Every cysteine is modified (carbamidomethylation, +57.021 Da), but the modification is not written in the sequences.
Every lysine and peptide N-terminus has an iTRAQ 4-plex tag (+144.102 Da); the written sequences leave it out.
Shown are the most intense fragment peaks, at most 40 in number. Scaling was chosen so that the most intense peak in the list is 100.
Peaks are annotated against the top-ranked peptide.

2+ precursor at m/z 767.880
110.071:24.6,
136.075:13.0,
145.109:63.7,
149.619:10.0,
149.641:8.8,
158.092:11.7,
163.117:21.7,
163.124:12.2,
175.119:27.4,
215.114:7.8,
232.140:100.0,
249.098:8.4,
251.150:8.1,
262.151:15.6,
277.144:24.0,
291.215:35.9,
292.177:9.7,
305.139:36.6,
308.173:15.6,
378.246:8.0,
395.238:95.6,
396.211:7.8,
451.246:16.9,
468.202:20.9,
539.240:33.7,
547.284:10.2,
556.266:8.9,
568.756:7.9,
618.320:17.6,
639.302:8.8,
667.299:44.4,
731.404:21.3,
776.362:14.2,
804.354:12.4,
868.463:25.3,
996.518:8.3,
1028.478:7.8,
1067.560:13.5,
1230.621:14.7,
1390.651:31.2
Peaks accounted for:
y1 175.119
y2 232.140
y5 547.284
y6 618.320
y7 731.404
y8 868.463
y9 996.518
y10 1067.560
y11 1230.621
b1 305.139
b2 468.202
b3 539.240
b4 667.299
b5 804.354
y1-NH3 158.092
y2-NH3 215.114
a1 277.144
a4 639.302
a5 776.362
internal HI 251.150
imm H 110.071
imm Y 136.075
tag ion 145.109
Assignment: CYAQHIASIDGR (99%)
Modifications: only the fixed ones
Formula: C62[13C]3H103N20[15N]O20S
Calculated mass: 1533.7480 Da
Protein match: Mitochondrial carrier homolog 2 (Mtch2, Q791V5)
Protein's organism: Mus musculus
Precursor neutral mass: 1533.745 Da
Peptide ends: one end was not made by the enzyme
Order taken from the database: S8-D10

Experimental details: The sample was obtained from Mus musculus. Protease for the digest: trypsin. The spectra were recorded on Q Exactive.